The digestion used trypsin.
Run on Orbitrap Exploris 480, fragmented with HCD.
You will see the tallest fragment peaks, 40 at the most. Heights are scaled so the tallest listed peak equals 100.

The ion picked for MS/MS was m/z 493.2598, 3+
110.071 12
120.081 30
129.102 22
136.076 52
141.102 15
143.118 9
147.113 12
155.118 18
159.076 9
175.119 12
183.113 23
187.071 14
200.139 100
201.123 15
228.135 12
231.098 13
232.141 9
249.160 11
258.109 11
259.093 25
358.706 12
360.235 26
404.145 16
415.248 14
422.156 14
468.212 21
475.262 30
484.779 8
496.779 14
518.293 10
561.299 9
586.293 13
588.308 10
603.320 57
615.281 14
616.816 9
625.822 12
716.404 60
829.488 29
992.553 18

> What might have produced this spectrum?
1. NIEEYLLQDGRK - firm, 99%

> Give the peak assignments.
y1 (147.113); y3 (360.235); y4 (475.262); y5 (603.320); y6 (716.404); y6²⁺ (358.706); y7 (829.488); y7²⁺ (415.248); y8 (992.553); y8²⁺ (496.779); y9²⁺ (561.299); y10²⁺ (625.822); b2 (228.135); y1-H2O (129.102); y5-NH3 (586.293); y10-H2O²⁺ (616.816); b4-H2O (468.212); a2 (200.139); EE-CO internal (231.098); EE internal (259.093); EEY-H2O internal (404.145); EEY internal (422.156); YLLQ internal (518.293); imm Y (136.076)

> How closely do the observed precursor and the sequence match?
From the calculated m/z, 493.2597, an error of +0.2 ppm follows.

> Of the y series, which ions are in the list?
y1, y3, y4, y5, y6, y7, y8, y9 and y10.

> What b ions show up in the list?
b2.

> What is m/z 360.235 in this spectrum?
m/z 360.235 is due to y3, that is, the last 3 residues (GRK), charge 1+.